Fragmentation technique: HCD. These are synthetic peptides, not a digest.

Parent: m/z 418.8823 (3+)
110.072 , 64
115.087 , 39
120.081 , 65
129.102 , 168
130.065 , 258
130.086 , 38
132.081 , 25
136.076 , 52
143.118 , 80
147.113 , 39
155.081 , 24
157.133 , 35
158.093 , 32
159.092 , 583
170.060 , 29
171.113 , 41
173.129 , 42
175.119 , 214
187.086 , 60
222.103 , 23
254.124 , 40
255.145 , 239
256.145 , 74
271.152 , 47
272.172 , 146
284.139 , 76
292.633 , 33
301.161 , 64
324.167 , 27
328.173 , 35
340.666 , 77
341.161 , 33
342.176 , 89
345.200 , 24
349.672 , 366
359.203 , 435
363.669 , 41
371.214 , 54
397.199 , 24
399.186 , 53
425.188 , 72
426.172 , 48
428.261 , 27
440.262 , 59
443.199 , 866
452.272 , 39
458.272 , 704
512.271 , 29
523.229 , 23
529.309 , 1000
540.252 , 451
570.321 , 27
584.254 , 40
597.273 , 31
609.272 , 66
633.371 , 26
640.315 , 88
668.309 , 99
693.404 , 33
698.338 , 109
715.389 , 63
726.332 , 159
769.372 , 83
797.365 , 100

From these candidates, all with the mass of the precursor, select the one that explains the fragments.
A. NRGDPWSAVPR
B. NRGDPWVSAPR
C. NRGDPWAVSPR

It is C, NRGDPWAVSPR. Matches (b and y ions) = 11 for A, 11 for B and 15 for C.

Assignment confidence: 99%
Matched peaks: 143.118: int AV-CO, 158.093: y1-NH3, 159.092: W immonium, 171.113: int AV, 175.119: y1, 222.103: b4++, 254.124: b2-NH3, 255.145: y2-NH3, 256.145: int PW-CO, 271.152: b2, 272.172: y2, 284.139: int PW, 328.173: b3, 342.176: y3-NH3, 359.203: y3, 363.669: b6++, 399.186: b7++, 425.188: b4-H2O, 426.172: b4-NH3, 440.262: y4-H2O, 443.199: b4, 458.272: y4, 523.229: b5-NH3, 529.309: y5, 540.252: b5, 698.338: a6, 715.389: y6, 726.332: b6, 769.372: a7, 797.365: b7